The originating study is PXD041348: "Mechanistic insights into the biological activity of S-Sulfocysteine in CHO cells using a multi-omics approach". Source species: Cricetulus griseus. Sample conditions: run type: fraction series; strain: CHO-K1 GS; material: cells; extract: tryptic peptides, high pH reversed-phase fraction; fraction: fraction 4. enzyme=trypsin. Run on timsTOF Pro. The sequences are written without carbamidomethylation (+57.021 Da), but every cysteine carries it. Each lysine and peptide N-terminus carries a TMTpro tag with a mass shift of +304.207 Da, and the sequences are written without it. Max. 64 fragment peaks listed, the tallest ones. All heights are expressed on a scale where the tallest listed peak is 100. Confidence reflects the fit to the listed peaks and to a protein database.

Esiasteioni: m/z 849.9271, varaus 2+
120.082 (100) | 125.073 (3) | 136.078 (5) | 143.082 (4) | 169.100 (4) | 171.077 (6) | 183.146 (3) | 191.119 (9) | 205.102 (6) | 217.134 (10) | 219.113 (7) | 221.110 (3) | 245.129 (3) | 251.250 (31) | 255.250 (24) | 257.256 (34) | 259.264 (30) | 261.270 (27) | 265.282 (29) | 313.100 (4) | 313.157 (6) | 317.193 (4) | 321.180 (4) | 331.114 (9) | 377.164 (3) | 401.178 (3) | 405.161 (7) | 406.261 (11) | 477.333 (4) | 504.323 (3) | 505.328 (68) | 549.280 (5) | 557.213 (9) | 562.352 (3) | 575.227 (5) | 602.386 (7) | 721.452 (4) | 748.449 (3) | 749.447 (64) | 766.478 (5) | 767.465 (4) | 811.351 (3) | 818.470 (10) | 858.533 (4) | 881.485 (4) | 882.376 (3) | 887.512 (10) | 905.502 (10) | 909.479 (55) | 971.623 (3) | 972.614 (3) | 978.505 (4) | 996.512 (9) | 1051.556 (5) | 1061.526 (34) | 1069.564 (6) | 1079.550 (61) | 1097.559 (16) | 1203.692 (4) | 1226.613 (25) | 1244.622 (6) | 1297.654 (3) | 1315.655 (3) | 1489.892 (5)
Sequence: TVPFCSTFAAFF
Chance of being right: 99%
Next best: -
Modified residues: only the fixed ones | Precursor error: -3.0 ppm | Share of listed intensity explained: 58% | Cleavages seen: 10 of 11 | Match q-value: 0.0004 | From protein: Transketolase (Tkt, G3GUU5) | Protein positions: 382-393 | Observed mass: 1697.840 Da | Peptide ends: one end was not made by the enzyme
Ions assigned: 313.157 -> y2 +FF, 406.261 -> b1 +T, 505.328 -> b2 +V, 602.386 -> b3 +P, 749.447 -> b4 +F, 909.479 -> b5 +C, 996.512 -> b6 +S, 1097.559 -> b7 +T, 1244.622 -> b8 +F, 1315.655 -> b9 +A, 978.505 -> b6-H2O, 1079.550 -> b7-H2O, 1226.613 -> b8-H2O, 1297.654 -> b9-H2O, 477.333 -> a2, 721.452 -> a4, 881.485 -> a5, 1069.564 -> a7, 143.082 -> AA internal, 191.119 -> FA-CO internal, 217.134 -> PF-CO internal, 219.113 -> FA internal, 245.129 -> PF internal, 405.161 -> PFC internal, 120.082 -> imm. F